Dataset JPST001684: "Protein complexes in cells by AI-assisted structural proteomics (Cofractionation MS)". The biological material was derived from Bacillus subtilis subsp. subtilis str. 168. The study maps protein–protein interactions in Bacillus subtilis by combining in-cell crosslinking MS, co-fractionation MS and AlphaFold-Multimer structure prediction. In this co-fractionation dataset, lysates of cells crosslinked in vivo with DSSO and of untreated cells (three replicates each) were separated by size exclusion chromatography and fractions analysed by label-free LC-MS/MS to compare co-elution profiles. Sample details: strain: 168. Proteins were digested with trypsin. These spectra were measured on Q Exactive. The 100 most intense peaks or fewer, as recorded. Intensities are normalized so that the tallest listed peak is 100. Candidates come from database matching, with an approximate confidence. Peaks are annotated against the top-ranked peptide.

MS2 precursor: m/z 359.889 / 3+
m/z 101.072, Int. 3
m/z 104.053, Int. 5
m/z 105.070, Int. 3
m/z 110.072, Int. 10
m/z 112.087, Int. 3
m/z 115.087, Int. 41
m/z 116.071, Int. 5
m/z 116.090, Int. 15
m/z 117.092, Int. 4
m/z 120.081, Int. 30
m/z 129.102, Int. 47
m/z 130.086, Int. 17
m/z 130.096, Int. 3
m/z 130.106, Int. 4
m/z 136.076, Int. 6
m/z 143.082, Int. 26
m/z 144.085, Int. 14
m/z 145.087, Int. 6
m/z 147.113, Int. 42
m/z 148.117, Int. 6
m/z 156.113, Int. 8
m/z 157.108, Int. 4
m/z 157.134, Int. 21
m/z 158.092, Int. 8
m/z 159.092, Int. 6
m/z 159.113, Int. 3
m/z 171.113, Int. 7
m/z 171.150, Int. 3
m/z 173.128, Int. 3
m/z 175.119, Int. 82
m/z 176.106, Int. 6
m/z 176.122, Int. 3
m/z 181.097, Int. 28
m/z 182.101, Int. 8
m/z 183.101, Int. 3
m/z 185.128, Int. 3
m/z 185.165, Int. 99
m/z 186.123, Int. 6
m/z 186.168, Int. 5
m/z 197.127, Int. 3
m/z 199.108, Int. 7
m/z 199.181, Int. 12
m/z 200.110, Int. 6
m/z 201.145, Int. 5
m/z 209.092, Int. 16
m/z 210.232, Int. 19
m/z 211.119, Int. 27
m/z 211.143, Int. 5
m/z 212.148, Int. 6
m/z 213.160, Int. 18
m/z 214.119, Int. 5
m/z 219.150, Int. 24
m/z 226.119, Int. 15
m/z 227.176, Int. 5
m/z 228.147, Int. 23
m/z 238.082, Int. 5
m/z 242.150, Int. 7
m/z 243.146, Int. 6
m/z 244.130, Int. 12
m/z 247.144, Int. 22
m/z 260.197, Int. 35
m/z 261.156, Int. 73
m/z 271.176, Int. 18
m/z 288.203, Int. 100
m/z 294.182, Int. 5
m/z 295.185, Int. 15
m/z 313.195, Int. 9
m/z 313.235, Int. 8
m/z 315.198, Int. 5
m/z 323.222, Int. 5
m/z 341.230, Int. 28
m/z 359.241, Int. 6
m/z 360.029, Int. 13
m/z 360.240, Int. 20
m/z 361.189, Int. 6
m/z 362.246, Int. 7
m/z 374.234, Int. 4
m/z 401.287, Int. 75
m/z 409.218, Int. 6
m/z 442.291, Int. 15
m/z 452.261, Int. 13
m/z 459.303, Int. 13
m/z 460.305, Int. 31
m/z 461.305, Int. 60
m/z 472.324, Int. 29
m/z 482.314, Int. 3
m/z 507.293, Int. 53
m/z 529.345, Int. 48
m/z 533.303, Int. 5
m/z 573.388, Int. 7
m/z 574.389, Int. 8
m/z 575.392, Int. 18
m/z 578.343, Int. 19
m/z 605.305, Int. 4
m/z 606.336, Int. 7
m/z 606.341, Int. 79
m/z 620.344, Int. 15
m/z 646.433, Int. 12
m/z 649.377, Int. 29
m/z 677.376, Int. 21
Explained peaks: 175.119 y1, 288.203 y2, 401.287 y3, 201.145 y3++, 472.324 y4, 529.345 y5, 228.147 b2, 341.230 b3, 452.261 b4, 606.336 b6, 677.376 b7, 157.108 y1-H2O, 158.092 y1-NH3, 271.176 y2-NH3, 211.119 b2-NH3, 323.222 b3-H2O, 313.235 a3, 578.343 a6, 649.377 a7, 226.119 int. PGA, 242.150 int. GAI, 112.087 imm. R-NH3, 176.122 y1 isotope
Sequence: ARIE[-18.0106]PGAIIR
Confidence: good, 90%
PTMs: dehydration on E4; Formula: C48H84N16O12; Bond coverage: 8 of 9; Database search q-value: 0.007; Protein match: 2,3,4,5-tetrahydropyridine-2,6-dicarboxylate N-acetyltransferase (dapH, O34981); Position in protein: 92-101; Organism: Bacillus subtilis; Neutral mass: 1076.645 Da